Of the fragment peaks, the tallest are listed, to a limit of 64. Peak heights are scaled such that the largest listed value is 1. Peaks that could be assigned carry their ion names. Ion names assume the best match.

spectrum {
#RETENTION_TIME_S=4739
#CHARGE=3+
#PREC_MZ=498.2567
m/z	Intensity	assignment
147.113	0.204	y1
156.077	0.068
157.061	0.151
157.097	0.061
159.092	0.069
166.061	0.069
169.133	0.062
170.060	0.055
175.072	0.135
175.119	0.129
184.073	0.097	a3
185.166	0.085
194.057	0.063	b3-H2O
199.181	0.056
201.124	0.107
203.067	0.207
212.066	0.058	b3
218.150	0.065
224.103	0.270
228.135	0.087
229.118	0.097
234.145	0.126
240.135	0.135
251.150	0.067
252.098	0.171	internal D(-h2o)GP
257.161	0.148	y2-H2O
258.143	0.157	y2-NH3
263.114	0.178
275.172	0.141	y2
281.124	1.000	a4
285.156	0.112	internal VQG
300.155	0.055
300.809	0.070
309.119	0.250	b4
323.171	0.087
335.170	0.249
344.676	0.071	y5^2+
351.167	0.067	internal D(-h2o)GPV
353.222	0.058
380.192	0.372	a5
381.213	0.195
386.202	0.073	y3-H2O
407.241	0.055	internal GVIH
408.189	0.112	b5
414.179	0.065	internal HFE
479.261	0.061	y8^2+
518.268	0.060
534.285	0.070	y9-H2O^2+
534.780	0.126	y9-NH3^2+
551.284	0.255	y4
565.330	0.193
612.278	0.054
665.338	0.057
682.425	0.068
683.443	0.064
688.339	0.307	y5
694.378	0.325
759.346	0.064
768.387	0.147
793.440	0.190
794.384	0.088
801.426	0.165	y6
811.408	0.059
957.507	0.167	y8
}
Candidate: GD(-h2o)GPVQGVIHFEQK
Confidence: 0.85
Modified residues: dehydration on D2 | Calculated mass: 1491.7470 Da | Explained intensity: 50% | Bond coverage: 9 of 13 | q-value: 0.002 | Order taken from the database: G1-G3, G7-V8, F11-E12

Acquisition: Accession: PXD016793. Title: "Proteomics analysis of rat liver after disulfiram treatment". Origin (species): Rattus norvegicus. Conditions of this sample: strain: Sprague-Dawley; material: liver; treatment: none (standard diet alone); dose: 0 mg/kg body weight; medium: standard diet; time: 12 weeks. The proteins had been digested by trypsin. The spectra come from Q Exactive, and fragmentation was by HCD.